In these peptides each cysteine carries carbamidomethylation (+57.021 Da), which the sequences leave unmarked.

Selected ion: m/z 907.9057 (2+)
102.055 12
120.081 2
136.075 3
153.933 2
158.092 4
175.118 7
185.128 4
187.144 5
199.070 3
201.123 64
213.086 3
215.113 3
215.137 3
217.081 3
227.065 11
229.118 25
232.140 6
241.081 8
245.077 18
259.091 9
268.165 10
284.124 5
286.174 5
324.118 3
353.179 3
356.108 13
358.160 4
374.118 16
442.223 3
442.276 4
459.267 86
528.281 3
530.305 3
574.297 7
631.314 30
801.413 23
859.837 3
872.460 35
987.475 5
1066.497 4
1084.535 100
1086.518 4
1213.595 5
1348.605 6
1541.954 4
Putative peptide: DIEDEEPDAGLGN[Deamidated]GGLGR
Estimated probability: 99%
Alternative assignments: none
Molecular formula: C73H115N21O33
Mass error: +0.1 ppm
From protein: Alpha-1,4 glucan phosphorylase (HMPREF9195_00355, A0AA87NN68)
Identified fragments: Imm-E (102.055) | y(1)-NH3 (158.092) | y(1) (175.118) | a(2) (201.123) | int PD (213.086) | y(2)-NH3 (215.113) | int ED-CO (217.081) | int ED-H2O (227.065) | b(2) (229.118) | y(2) (232.140) | int EE-H2O (241.081) | int ED (245.077) | int EE (259.091) | int PDA (284.124) | int EDE-H2O (356.108) | b(3) (358.160) | int EDE (374.118) | y(5) (459.267) | y(6) (574.297) | y(7) (631.314) | y(9) (801.413) | y(10) (872.460) | y(11) (987.475) | y(12) (1084.535)

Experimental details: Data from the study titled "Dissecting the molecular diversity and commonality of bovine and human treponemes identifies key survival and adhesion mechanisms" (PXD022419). Conditions of this sample: material: cell pellet. Cleavage enzyme: trypsin. Spectra from Q Exactive.